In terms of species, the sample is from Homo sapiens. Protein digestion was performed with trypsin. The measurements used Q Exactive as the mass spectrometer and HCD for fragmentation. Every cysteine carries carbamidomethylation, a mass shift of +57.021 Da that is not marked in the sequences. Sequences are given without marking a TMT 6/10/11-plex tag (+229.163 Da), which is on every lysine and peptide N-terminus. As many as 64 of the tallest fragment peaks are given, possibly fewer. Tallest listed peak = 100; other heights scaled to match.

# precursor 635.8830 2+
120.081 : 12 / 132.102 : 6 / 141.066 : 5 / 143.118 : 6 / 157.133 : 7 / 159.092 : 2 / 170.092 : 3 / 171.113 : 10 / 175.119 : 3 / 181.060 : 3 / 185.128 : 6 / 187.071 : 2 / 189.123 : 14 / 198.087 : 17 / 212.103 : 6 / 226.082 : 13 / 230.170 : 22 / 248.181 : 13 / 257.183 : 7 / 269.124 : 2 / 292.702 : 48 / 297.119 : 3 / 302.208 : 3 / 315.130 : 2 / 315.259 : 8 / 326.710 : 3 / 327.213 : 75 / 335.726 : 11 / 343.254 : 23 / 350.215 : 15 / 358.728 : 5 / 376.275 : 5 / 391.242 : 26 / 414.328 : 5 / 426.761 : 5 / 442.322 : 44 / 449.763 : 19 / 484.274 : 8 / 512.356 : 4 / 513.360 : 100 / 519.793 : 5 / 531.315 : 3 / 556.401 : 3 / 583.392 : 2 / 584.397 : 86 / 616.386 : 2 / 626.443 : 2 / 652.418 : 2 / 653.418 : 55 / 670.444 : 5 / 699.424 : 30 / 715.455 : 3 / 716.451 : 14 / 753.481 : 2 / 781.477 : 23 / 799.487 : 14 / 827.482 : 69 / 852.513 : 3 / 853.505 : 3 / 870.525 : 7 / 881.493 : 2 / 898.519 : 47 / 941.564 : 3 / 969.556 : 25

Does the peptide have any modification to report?
Yes, namely formylation on S5.

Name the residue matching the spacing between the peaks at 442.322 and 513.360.
A difference of 71.038 is observed; it matches alanine (A), residue mass 71.037.

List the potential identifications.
{"LVAAS(+27.99)QAALGL": "90%"}

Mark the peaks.
y1 (132.10) | int(AL-CO) (157.13) | y2-H2O (171.11) | int(AL) (185.13) | int(AS(+27.99)) (187.07) | y2 (189.12) | intact tag (230.17) | int(AS(+27.99)Q-H2O) (297.12) | y3 (302.21) | int(AS(+27.99)Q) (315.13) | a1 (315.26) | b1 (343.25) | a2 (414.33) | b2 (442.32) | b3 (513.36) | a4 (556.40) | b4 (584.40) | b5 (699.42) | a6 (799.49) | b6 (827.48) | a7 (870.53) | b7-NH3 (881.49) | b7 (898.52) | a8 (941.56) | b8 (969.56)

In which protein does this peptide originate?
Albumin (ALB, P02768), residues 599 to 609.